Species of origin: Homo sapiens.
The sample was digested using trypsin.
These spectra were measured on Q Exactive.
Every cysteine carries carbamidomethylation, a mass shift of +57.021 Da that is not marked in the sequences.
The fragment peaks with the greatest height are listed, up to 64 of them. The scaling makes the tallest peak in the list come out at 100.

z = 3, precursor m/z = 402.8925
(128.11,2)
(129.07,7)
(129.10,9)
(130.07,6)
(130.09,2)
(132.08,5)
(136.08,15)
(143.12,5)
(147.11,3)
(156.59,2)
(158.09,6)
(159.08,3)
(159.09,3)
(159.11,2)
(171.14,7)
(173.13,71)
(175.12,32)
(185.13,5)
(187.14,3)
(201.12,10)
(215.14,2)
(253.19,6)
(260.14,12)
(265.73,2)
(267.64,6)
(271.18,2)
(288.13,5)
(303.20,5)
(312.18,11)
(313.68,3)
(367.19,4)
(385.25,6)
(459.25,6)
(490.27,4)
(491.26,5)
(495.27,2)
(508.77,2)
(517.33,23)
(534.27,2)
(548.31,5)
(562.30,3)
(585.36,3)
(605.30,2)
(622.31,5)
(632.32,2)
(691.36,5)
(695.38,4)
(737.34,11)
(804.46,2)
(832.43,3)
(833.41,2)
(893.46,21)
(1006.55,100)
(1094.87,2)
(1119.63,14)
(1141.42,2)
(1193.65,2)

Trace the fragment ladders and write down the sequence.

The neutral mass is 1205.656 Da for the 3+ precursor at m/z 402.8925.

y ladder as read from the C-terminus, with water plus a proton (19.018) as the base:
y1 175.12: +156.10 = R
y2 312.18: +137.06 = H
y3 459.25: +147.07 = F
y4 622.31: +163.06 = Y
y5 737.34: +115.03 = D
y6 893.46: +156.12 = K(+28.03)
y7 1006.55: +113.09 = L/I
y8 1119.63: +113.08 = L/I
Subtracting the last y ion from MH+: 87.03 = S

b ladder from the N-terminus, baseline proton = 1.007:
b2 201.12: +200.11 = a mass that would fit L/I + S, or T + V
b(n) 585.36: +384.24 = unidentified residues

SIIK[Dimethyl]DYFHR is the matched peptide, and its calculated mass is 1205.656 Da. These steps cannot tell L from I.

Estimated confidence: fairly high
Assignments:
m/z 136.08: Imm-Y
m/z 156.59: y2++
m/z 158.09: y1-NH3
m/z 173.13: a2
m/z 175.12: y1
m/z 201.12: b2
m/z 312.18: y2
m/z 385.25: internal IK[Dimethyl]D
m/z 459.25: y3
m/z 495.27: y7-NH3++
m/z 548.31: internal IK[Dimethyl]DY
m/z 585.36: b5
m/z 622.31: y4
m/z 737.34: y5
m/z 893.46: y6
m/z 1006.55: y7
m/z 1119.63: y8